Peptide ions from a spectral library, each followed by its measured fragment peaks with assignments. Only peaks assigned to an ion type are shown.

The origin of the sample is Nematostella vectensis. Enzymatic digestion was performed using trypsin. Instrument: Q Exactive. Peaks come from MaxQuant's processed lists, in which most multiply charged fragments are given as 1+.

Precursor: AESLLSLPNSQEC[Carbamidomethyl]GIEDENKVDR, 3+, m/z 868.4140
mz 201.087 intens 32 b2
mz 270.108 intens 43 b3-H2O
mz 288.119 intens 31 b3
mz 383.190 intens 34 b4-H2O
mz 760.394 intens 19 y6
mz 875.422 intens 21 y7
mz 1004.467 intens 33 y8
mz 1334.595 intens 34 y11
mz 1463.638 intens 21 y12
mz 1678.736 intens 25 y14
mz 1872.805 intens 69 y16-NH3
mz 2002.913 intens 75 y17
mz 2089.944 intens 100 y18
mz 2203.025 intens 50 y19
Assignment confidence: 0.99